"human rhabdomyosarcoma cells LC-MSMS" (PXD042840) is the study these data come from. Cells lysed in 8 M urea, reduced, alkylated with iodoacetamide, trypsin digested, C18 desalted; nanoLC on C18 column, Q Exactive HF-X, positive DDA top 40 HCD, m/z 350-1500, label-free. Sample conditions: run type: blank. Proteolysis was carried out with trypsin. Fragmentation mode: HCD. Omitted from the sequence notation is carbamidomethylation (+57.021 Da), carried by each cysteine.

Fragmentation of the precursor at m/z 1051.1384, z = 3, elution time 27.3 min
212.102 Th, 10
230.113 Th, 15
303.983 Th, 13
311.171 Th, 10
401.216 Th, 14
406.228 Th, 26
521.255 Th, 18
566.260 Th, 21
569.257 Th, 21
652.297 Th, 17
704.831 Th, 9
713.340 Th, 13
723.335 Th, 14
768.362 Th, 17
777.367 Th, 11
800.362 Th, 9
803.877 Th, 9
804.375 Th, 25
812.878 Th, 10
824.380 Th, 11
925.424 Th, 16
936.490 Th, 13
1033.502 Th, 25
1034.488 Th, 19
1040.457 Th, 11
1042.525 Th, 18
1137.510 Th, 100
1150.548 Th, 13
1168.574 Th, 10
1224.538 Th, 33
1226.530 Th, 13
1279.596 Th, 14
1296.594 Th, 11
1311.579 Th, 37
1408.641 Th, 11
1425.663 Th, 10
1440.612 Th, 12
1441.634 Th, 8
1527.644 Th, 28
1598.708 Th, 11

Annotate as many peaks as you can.
406.228,y(4)
521.255,y(5) +D
652.297,y(6) +M
723.335,y(7) +A
824.380,y(8) +T
925.424,y(9) +T
1040.457,y(10) +D
1137.510,y(11) +P
569.257,y(11)^2
1224.538,y(12) +S
1311.579,y(13) +S
1440.612,y(14) +E
1527.644,y(15) +S
230.113,b(2) +QT
1425.663,b(15)
713.340,b(15)^2
777.367,b(16)^2 +Q
812.878,b(17)^2 +A
212.102,b(2)-18
311.171,b(3)-18
1150.548,b(13)-17
1279.596,b(14)-17
1408.641,b(15)-17
768.362,b(16)-18^2
803.877,b(17)-18^2
804.375,b(17)-17^2

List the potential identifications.
QTVGATGHSTGGLEEQASESSPDTTAMDTGTK
Assignment confidence: near certain, 99%

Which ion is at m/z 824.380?
What appears at m/z 824.380 is y(8), namely the last 8 residues (TAMDTGTK), charge 1+.

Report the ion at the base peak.
m/z 1137.510 is identified as y(11), representing the last 11 residues (PDTTAMDTGTK), charge 1+.